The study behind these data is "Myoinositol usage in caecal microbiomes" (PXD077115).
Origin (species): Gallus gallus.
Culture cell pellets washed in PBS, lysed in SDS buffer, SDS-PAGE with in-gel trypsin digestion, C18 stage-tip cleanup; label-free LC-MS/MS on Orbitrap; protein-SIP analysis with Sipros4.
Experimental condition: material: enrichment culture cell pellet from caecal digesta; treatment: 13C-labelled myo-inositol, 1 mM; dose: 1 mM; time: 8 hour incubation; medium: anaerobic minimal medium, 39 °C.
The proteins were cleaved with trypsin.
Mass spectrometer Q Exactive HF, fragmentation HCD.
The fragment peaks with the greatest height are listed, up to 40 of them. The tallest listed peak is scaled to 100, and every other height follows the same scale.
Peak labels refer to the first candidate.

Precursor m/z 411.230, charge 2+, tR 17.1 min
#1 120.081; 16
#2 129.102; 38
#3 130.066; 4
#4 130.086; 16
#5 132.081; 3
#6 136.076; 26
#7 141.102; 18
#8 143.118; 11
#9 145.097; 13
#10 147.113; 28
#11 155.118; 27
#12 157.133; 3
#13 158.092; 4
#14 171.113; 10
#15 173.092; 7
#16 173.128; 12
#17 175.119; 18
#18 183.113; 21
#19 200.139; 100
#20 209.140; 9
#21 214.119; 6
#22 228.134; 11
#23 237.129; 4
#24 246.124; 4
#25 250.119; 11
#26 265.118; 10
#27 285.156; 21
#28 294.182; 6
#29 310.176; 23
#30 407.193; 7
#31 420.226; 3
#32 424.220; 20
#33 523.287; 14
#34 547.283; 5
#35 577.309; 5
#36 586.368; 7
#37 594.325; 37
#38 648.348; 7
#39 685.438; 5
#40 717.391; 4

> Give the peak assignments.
[(147.113, "y1 +K"), (310.176, "y2 +Y"), (424.220, "y3 +N"), (523.287, "y4 +V"), (594.325, "y5 +A"), (228.134, "b2 +NI"), (129.102, "y1-18"), (130.086, "y1-17"), (407.193, "y3-17"), (200.139, "a2"), (143.118, "internal AV-28"), (171.113, "internal AV"), (214.119, "internal VN"), (285.156, "internal AVN"), (136.076, "Imm-Y")]

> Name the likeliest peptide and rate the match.
NIAVNYK
Confidence in the match: 0.98

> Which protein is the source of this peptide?
Sulfide:quinone oxidoreductase, mitochondrial (SQOR, A0A8V0YSC1), residues 254 to 260.

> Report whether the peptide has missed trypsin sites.
Zero missed sites.